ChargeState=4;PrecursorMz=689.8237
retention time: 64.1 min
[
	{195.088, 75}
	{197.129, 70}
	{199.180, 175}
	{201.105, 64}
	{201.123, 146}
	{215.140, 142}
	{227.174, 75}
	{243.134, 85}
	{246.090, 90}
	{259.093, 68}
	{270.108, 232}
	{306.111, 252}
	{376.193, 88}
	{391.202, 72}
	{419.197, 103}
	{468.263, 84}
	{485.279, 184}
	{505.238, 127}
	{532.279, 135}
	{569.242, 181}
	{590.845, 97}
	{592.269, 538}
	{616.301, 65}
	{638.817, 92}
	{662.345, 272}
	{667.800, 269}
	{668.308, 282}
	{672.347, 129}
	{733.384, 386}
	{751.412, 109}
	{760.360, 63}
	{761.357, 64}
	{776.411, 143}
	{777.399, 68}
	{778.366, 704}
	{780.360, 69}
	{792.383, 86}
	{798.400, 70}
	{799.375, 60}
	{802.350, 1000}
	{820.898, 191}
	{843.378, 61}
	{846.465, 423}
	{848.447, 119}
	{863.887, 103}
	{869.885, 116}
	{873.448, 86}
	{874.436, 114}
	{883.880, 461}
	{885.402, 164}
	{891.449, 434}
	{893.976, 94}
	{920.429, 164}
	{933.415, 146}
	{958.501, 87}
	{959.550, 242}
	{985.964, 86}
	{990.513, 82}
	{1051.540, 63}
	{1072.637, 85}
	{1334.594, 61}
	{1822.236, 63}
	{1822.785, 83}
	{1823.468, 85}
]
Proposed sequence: HGMFLVRDSSTCPGDYVLSVSENSR
Estimated confidence: 0.90
Could also be: none
Explained intensity: 43% | Source protein: Crk-like protein (CRKL, P46109) | Taxon: Homo sapiens | Observed mass: 2755.266 Da | Order not shown by the fragments: H1-G2, M3-T11, P13-D15, S19-V20, N23-R25
Ions assigned: 195.088 (b2); 201.123 (int LS); 270.108 (int PGD); 376.193 (y3); 505.238 (y4); 592.269 (y5); 616.301 (b11(2+)); 667.800 (b12(2+)); 760.360 (y7-H2O); 778.366 (y7); 802.350 (b15(2+)); 873.448 (y8-H2O); 883.880 (b16(2+)); 891.449 (y8); 933.415 (b17(2+)); 990.513 (y9); 1334.594 (b12)
Likely co-fragmented peptide: TGM(+15.99)ILLAGEITSR/2 at m/z 689.37, with 306.111 (b3); 419.197 (b4); 532.279 (b5); 662.345 (y6); 733.384 (y7); 846.465 (y8); 959.550 (y9); 1072.637 (y10)

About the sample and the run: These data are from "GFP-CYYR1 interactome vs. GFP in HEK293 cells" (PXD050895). Derived from Homo sapiens. Sample conditions: strain: HEK293; material: cell lysate; extract: GFP-Trap affinity pull-down. Digestion of the proteins employed trypsin. Measured on Q Exactive HF-X (HCD).